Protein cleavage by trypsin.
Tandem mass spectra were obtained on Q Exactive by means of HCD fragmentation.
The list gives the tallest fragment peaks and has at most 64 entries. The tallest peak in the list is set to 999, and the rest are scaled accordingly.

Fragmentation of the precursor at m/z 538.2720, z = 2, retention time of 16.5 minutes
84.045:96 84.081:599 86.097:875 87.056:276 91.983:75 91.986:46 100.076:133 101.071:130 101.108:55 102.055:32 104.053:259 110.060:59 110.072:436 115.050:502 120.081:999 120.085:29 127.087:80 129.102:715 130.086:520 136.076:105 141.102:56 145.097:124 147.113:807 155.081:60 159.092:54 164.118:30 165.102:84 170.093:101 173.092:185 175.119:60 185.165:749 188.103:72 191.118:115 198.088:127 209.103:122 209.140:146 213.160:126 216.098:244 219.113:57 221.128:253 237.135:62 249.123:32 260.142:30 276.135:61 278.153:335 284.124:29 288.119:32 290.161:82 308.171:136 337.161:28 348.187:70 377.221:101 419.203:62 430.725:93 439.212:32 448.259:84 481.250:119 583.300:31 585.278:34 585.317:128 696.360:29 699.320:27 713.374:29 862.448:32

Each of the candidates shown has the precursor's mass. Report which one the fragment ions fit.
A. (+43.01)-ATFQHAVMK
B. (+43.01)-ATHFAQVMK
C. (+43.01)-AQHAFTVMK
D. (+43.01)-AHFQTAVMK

Option A. b and y ions matched: 11 for A, 8 for B, 6 for C and 7 for D.

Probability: 0.90
Assigned peaks: 84.045 [Q-NH3 immonium] | 84.081 [K-NH3 immonium] | 87.056 [a1] | 101.071 [Q immonium] | 101.108 [K immonium] | 104.053 [M immonium] | 110.072 [H immonium] | 115.050 [b1] | 120.081 [F immonium] | 129.102 [y1-H2O] | 130.086 [y1-NH3] | 147.113 [y1] | 188.103 [a2] | 198.088 [b2-H2O] | 209.103 [HA internal] | 216.098 [b2] | 221.128 [TF-CO internal] | 249.123 [TF internal] | 260.142 [y2-H2O] | 276.135 [FQ internal] | 278.153 [y2] | 308.171 [HAV internal] | 337.161 [QHA internal] | 377.221 [y3] | 430.725 [y7^2] | 439.212 [HAVM internal] | 448.259 [y4] | 481.250 [y8^2] | 585.317 [y5] | 699.320 [b6] | 713.374 [y6]